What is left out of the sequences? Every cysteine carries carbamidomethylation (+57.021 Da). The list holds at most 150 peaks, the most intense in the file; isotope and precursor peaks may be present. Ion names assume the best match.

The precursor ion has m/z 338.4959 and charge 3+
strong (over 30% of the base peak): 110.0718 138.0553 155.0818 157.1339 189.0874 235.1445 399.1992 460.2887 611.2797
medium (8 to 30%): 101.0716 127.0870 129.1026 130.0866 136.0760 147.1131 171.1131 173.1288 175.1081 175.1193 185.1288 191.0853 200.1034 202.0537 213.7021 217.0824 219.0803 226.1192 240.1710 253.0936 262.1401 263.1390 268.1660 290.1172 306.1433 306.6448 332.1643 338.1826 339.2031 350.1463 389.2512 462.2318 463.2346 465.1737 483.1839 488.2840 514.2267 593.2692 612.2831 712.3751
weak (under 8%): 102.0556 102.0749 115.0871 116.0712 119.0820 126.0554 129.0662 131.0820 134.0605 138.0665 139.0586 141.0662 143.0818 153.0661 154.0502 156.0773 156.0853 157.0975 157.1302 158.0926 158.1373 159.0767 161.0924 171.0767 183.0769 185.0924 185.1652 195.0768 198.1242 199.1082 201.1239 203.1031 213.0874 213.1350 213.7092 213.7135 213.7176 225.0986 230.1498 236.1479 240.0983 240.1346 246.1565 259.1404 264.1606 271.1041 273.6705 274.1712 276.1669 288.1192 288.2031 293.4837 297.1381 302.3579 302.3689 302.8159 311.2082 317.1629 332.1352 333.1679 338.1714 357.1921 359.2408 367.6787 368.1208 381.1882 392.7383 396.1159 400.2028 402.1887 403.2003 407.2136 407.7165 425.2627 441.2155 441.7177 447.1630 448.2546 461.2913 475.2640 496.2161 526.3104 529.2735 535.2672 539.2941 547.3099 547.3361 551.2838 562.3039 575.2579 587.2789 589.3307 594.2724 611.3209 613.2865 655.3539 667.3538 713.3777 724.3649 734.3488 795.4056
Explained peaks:
mz,ion
147.11,y1
262.14,y2
399.20,y3
200.10,y3++
514.23,y4
611.28,y5
306.14,y5++
724.36,y6
795.41,y7
219.08,b2
290.12,b3
403.20,b4
129.10,y1-H2O
130.09,y1-NH3
381.19,y3-H2O
496.22,y4-H2O
593.27,y5-H2O
297.14,y5-H2O++
155.08,b2-CH4SO
226.12,b3-CH4SO
339.20,b4-CH4SO
551.28,b6-CH4SO
191.09,a2
317.16,p-CH4SO+++
332.16,internal M[+15.9949]AI
350.15,internal PDH
368.12,internal DHD
463.23,internal IPDH
465.17,internal PDHD
110.07,immonium H
156.09,b2-CH4SO isotope
306.64,y5++ isotope
333.17,internal M[+15.9949]AI isotope
400.20,y3 isotope
594.27,y5-H2O isotope
612.28,y5 isotope
613.29,y5 2nd isotope
Leading candidate: AM[+15.9949]AIPDHDK
Probability correct: 0.99
PTMs: oxidation on M2
Elemental formula: C42H68N12O15S
Theoretical neutral mass: 1012.4648 Da
Mass error: +1.1 ppm
Bonds covered: 7 of 8
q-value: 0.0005
Neutral mass: 1012.466 Da
Cleavage: one end was not made by the enzyme

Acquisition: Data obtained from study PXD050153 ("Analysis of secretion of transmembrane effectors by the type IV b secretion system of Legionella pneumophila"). Sample organism: Legionella pneumophila. The protease used was trypsin. Instrument: Q Exactive (fragmentation by HCD).